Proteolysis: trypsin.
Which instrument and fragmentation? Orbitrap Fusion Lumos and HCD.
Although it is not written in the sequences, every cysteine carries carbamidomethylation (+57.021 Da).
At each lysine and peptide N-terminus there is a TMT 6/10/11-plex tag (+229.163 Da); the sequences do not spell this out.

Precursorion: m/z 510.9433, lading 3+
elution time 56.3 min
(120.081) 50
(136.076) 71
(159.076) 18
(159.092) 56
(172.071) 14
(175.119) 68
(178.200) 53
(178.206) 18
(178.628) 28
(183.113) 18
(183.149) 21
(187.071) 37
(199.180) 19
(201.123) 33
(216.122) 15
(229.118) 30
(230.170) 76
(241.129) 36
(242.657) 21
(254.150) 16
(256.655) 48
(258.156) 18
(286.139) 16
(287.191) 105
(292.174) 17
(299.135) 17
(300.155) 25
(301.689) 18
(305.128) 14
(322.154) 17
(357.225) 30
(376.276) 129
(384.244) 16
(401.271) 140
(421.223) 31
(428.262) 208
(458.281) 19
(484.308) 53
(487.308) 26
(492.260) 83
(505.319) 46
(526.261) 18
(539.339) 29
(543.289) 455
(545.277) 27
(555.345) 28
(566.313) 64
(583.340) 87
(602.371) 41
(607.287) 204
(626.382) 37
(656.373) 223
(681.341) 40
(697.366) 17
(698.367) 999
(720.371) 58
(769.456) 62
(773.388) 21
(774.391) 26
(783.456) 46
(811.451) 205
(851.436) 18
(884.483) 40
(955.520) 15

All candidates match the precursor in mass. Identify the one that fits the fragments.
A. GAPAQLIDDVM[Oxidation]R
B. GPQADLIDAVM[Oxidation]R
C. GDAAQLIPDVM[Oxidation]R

B

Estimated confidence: confident, 99%
Peak annotations: y1 +R at 175.12, y2 +M[Oxidation] at 322.15, y3 +V at 421.22, y4 +A at 492.26, y5 +D at 607.29, y6 +I at 720.37, b1 +G at 287.19, b2 +P at 384.24, b4 +QA at 583.34, b5 +D at 698.37, b6 +L at 811.45, y2-CH4SO at 258.16, y2-NH3 at 305.13, y3-CH4SO at 357.23, y4-CH4SO at 428.26, y5-CH4SO at 543.29, y6-CH4SO at 656.37, y7-CH4SO at 769.46, y8-CH4SO at 884.48, y9-CH4SO at 955.52, b4-NH3 at 566.31, b5-NH3 at 681.34, a3 at 484.31, a4 at 555.35, a6 at 783.46, int AD-CO at 159.08, int AD at 187.07, int DL-CO at 201.12, int DL at 229.12, int DAV at 286.14, int ADL at 300.16, tag ion at 230.17